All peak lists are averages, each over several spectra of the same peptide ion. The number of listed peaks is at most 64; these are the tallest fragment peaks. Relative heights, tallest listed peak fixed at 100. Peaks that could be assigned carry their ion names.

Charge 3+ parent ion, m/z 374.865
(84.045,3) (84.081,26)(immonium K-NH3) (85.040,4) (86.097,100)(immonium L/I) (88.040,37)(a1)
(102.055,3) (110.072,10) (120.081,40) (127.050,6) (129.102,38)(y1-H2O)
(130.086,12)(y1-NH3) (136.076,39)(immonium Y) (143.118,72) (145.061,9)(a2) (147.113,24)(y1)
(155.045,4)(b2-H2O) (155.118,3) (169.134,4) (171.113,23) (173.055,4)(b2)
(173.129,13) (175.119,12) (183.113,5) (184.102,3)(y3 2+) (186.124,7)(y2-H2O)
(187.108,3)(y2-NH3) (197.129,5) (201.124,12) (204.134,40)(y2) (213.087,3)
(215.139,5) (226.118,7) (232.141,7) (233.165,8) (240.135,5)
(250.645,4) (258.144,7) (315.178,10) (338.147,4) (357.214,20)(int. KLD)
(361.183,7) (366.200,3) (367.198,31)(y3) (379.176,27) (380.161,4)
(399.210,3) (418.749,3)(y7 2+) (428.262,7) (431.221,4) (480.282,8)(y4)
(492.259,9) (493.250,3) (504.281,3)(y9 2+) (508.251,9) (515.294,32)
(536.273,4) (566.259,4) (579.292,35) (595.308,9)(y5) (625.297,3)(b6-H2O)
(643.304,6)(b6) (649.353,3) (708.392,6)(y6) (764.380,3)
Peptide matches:
1) DGNKLDLYGK (prob. 85%)
2) N[Deamidated]GNKLDLYGK (prob. 5%)
Modifications: none | Monoisotopic mass: 1121.5717 Da | Order not shown by the fragments: none

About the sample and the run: Source species: Escherichia coli. MS2 fragmentation method: HCD.